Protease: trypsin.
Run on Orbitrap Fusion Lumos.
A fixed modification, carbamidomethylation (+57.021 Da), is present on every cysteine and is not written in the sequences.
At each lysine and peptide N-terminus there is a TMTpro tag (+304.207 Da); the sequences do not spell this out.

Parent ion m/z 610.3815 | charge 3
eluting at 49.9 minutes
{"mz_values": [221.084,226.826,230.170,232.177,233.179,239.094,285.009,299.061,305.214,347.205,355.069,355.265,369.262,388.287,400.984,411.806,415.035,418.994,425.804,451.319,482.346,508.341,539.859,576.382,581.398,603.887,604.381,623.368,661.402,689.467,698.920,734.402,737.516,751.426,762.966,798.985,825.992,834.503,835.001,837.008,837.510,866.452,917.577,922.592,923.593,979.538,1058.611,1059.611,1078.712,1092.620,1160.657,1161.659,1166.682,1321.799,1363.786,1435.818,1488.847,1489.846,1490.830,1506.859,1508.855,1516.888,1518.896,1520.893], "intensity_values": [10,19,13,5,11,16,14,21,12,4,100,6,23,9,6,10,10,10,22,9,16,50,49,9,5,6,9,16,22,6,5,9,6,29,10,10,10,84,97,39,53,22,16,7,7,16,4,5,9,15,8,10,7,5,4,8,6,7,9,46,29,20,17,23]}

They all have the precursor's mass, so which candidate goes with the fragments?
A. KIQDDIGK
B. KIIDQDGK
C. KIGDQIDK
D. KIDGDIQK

B. The matched b and y ions number 9 for A, 16 for B, 6 for C and 6 for D.

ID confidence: almost certain, 99%
Fragment ions: y1 +K (451.319); y2 +G (508.341); y3 +D (623.368); y4 +Q (751.426); y5 +D (866.452); y6 +I (979.538); y7 +I (1092.620); b1 +K (737.516); b1^2+ (369.262); b2^2+ +I (425.804); b3^2+ +I (482.346); b4 +D (1078.712); b4^2+ (539.859); b5^2+ +Q (603.887); b6 +D (1321.799); b6^2+ (661.402); y4-NH3 (734.402); precursor-H2O^3+ (604.381); intact tag (305.214)